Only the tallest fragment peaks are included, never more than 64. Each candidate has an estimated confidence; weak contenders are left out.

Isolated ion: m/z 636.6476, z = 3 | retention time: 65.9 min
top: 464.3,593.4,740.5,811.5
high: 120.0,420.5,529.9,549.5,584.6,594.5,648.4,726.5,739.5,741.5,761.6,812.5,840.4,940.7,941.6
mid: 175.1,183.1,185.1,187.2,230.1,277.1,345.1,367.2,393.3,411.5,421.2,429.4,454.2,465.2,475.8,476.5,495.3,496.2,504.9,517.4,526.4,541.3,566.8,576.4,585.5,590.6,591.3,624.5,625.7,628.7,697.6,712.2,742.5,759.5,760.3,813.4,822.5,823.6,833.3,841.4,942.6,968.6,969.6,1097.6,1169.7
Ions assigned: 175.1 = y1, 393.3 = y3, 464.3 = y4, 593.4 = y5, 740.5 = y6, 811.5 = y7, 940.7 = y8, 1169.7 = y10, 367.2 = b3, 495.3 = b4, 624.5 = b5, 739.5 = b6, 840.4 = b7, 968.6 = b8, 1097.6 = b9, 549.5 = b9^2+, 822.5 = b7-H2O, 120.0 = immonium F, 465.2 = y4 13C, 594.5 = y5 13C, 741.5 = y6 13C, 812.5 = y7 13C, 841.4 = b7 13C
Best match: RPLQEDTQEAFEAAFR
Confidence: 99%
Modifications: none; Formula: C83H126N24O28; Monoisotopic mass: 1906.9173 Da; Precursor mass error: +1.9 ppm; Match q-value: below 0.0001; Protein: Uncharacterized protein (TGRH88_050710, A0A7J6JX58); Precursor neutral mass: 1906.921 Da; Residues whose order the peaks leave open: R1-L3, A14-F15

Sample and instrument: Species: Toxoplasma gondii. The peptides come from proteins digested with trypsin. Tandem mass spectra were obtained on Orbitrap Eclipse. Fragments were measured at unit resolution, so match them within 0.5 m/z.